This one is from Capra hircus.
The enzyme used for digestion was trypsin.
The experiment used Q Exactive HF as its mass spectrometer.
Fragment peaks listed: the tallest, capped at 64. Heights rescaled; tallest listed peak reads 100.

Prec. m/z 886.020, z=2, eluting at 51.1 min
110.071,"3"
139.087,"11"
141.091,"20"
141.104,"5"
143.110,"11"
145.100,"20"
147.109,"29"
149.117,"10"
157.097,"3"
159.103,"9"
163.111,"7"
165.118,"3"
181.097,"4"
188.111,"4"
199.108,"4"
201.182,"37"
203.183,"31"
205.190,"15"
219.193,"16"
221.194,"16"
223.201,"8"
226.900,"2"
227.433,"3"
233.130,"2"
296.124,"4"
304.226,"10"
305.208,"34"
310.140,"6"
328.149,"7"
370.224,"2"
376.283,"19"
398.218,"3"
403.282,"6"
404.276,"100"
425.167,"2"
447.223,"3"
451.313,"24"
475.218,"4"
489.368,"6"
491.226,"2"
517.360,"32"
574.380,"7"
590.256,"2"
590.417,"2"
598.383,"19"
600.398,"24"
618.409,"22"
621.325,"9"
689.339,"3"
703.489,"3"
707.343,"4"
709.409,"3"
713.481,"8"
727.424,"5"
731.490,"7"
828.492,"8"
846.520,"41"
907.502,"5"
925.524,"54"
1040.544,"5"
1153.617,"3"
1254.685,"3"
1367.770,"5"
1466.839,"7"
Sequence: (+304.21)-VLTIDPTEFK(+304.21) (confidence 99%)
Modified residues: an iTRAQ 8-plex tag on the N-terminus and an iTRAQ 8-plex tag on K10
Formula: C68[13C]14H135N17[15N]2O23
Backbone bonds with an ion: 8 of 9
Neutral mass: 1770.025 Da
Peak annotations:
y1	451.313
y2	598.383
y3	727.424
y5	925.524
y6	1040.544
y7	1153.617
y8	1254.685
y9	1367.770
b1	404.276
b2	517.360
b3	618.409
b4	731.490
b5	846.520
y3-18	709.409
y5-18	907.502
b3-18	600.398
b4-18	713.481
b5-18	828.492
a1	376.283
a2	489.368
a3	590.417
internal PT-18	181.097
internal PT	199.108
internal PTE-18	310.140
internal PTE	328.149
internal PTEF	475.218
intact tag	305.208